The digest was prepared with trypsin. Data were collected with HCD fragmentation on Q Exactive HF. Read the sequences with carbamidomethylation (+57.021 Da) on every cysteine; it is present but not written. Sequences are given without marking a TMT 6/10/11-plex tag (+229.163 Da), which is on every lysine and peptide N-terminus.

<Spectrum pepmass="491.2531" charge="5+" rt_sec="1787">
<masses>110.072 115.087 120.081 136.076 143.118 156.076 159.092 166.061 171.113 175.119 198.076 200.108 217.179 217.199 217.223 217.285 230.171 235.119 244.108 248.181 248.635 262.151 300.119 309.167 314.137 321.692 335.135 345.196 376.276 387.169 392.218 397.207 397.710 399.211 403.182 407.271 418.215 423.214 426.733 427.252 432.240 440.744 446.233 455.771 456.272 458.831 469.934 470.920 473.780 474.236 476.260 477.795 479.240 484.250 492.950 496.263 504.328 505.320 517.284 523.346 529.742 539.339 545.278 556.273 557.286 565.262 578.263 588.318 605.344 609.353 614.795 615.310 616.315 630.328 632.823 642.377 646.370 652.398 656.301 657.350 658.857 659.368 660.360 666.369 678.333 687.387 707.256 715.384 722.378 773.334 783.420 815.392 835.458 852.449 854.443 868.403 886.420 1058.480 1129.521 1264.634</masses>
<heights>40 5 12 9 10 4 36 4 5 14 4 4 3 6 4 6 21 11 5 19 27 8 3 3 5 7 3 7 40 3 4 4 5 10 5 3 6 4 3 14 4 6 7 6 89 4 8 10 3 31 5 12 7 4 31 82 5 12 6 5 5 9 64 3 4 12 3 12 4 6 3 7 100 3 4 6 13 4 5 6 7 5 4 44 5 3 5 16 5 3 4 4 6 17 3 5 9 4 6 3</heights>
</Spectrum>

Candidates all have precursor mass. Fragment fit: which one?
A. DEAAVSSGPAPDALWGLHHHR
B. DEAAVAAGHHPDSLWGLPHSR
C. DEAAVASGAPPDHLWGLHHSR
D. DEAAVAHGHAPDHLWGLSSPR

DEAAVAAGHHPDSLWGLPHSR (B). The matched b and y ions number 6 for A, 19 for B, 10 for C and 10 for D.

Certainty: 0.99
What each peak is:
* 616.32 = b4
* 496.26 = y4
* 545.28 = b3
* 666.37 = y6
* 110.07 = imm(H)
* 159.09 = imm(W)
* 474.24 = b2
* 248.64 = y4^2
* 230.17 = cleaved tag
* 852.45 = y7
* 715.38 = b5
* 175.12 = y1
* 588.32 = a4
* 235.12 = int. HP
* 399.21 = y3
* 143.12 = int. AV-CO
* 262.15 = y2
* 615.31 = b16^3
* 479.24 = y4-NH3
* 345.20 = b1
* 418.22 = y7-NH3^2
* 609.35 = y5
* 517.28 = a3
* 171.11 = int. AV
* 403.18 = int. AGHH
* 244.11 = int. WG
* 656.30 = int. PDSLWG
* 200.11 = y3^2
* 632.82 = y11^2
* 426.73 = y7^2
* 300.12 = int. PDS
* 556.27 = y15^3
* 687.39 = a5
* 1264.63 = y11